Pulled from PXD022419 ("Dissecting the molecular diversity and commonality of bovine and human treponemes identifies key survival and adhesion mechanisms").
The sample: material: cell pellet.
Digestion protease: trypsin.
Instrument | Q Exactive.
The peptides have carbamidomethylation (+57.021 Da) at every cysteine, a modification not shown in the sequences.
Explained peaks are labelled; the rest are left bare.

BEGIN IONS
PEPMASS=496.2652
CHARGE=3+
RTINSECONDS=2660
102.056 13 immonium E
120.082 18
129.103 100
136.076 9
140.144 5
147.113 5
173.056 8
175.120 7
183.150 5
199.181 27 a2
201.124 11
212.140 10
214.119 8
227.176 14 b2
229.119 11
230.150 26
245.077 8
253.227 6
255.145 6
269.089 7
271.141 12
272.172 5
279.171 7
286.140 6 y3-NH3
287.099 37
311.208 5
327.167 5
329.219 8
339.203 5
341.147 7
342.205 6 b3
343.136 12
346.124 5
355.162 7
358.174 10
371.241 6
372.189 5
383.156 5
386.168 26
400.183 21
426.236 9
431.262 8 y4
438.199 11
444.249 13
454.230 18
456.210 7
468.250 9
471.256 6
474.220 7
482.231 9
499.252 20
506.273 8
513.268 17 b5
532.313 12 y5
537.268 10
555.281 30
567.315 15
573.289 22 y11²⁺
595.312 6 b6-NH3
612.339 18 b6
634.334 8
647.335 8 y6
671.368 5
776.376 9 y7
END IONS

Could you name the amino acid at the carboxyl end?
It is alanine (A).

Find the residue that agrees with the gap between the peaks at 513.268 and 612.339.
Observed 99.071, residue mass 99.068, matched to valine (V).

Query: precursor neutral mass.
1485.774 Da = 3 × (m/z − 1.00728).

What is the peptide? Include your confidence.
ILDGNVVEDTKVNA [99%]

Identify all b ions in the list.
b2, b3, b5 and b6.

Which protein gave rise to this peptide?
ABC transporter domain-containing protein (HMPREF9195_02079, A0AA87NKK6, Treponema medium), residues 237 to 250.

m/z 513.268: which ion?
Ion: b5. m/z: 513.268. Corresponds to the first 5 residues (ILDGN), charge 1+.